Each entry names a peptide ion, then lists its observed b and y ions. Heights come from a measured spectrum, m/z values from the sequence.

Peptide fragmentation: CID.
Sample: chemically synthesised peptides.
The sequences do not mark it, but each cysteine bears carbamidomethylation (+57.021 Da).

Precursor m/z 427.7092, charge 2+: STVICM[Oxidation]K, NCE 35
	(147.113 | 6) [y1+]
	(189.087 | 31) [b2+]
	(284.135 | 2) [y4++]
	(288.155 | 17) [b3+]
	(294.148 | 4) [y2+]
	(333.669 | 33) [y5++]
	(384.193 | 9) [y6++]
	(401.239 | 17) [b4+]
	(454.179 | 37) [y3+]
	(561.270 | 2) [b5+]
	(567.263 | 71) [y4+]
	(666.331 | 100) [y5+]
	(708.305 | 8) [b6+]
	(767.379 | 1) [y6+]

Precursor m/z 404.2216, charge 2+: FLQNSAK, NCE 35
	(147.113 | 1) [y1+]
	(218.150 | 1) [y2+]
	(261.160 | 29) [b2+]
	(274.145 | 1) [y5++]
	(305.182 | 2) [y3+]
	(330.687 | 2) [y6++]
	(389.218 | 5) [b3+]
	(419.225 | 12) [y4+]
	(503.261 | 1) [b4+]
	(547.283 | 100) [y5+]
	(590.293 | 1) [b5+]
	(660.367 | 9) [y6+]
	(661.330 | 4) [b6+]

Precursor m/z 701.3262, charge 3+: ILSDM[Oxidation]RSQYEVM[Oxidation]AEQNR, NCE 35
	(227.175 | 9) [b2+]
	(289.162 | 4) [y2+]
	(309.154 | 1) [y5++]
	(314.207 | 1) [b3+]
	(382.671 | 8) [y6++]
	(410.205 | 1) [b7++]
	(417.220 | 10) [y3+]
	(429.234 | 2) [b4+]
	(432.206 | 8) [y7++]
	(474.234 | 3) [b8++]
	(496.727 | 1) [y8++]
	(546.263 | 21) [y4+]
	(555.766 | 6) [b9++]
	(576.270 | 1) [b5+]
	(578.259 | 4) [y9++]
	(617.300 | 37) [y5+]
	(620.287 | 23) [b10++]
	(642.288 | 2) [y10++]
	(669.822 | 30) [b11++]
	(685.804 | 3) [y11++]
	(732.371 | 2) [b6+]
	(743.339 | 22) [b12++]
	(764.336 | 37) [y6+]
	(778.858 | 17) [b13++]
	(819.403 | 2) [b7+]
	(837.372 | 19) [y13++]
	(843.379 | 10) [b14++]
	(863.404 | 22) [y7+]
	(894.886 | 9) [y14++]
	(907.408 | 8) [b15++]
	(938.402 | 100) [y15++]
	(947.461 | 7) [b8+]
	(964.430 | 5) [b16++]
	(992.447 | 9) [y8+]
	(994.944 | 12) [y16++]
	(1110.525 | 5) [b9+]
	(1155.510 | 5) [y9+]
	(1239.567 | 7) [b10+]
	(1283.568 | 1) [y10+]
	(1338.636 | 4) [b11+]
	(1485.671 | 1) [b12+]
	(1556.708 | 1) [b13+]